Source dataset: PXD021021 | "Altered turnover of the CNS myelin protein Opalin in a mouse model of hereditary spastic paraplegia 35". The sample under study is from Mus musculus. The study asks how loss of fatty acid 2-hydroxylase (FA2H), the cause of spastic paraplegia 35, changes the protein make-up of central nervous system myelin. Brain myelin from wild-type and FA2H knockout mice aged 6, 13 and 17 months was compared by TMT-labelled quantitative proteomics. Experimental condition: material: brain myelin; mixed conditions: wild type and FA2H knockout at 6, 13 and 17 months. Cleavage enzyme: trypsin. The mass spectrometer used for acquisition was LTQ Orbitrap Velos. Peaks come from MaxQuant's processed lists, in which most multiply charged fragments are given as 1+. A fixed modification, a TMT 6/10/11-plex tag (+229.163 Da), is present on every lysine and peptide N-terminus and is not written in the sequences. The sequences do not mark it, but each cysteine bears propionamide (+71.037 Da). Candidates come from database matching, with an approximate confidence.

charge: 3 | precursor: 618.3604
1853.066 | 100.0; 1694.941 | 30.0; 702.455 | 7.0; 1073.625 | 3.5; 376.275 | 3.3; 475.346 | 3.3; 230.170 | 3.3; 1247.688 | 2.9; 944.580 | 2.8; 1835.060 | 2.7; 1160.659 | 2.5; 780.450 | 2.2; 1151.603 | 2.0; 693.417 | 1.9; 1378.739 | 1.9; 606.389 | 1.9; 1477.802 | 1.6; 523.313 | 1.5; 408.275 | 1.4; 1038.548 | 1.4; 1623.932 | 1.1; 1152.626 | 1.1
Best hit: KDIEESSMVK (confidence 99%)
Modified residues: only the fixed ones
Error: +0.5 ppm
Intensity explained: 80%
Source protein: Neurofilament medium polypeptide (Nefm, P08553)
Position in protein: 206-215
Taxon: Mus musculus
Order not fixed by the main ion series: K1-D2
Matched peaks: y1 = 376.275; y2 = 475.346; y3 = 606.389; y4 = 693.417; y5 = 780.450; y7 = 1038.548; y8 = 1151.603; b2 = 702.455; b3++ = 408.275; b4 = 944.580; b5 = 1073.625; b6 = 1160.659; b7 = 1247.688; b8 = 1378.739; b9 = 1477.802; precursor = 1853.066; whole tag = 230.170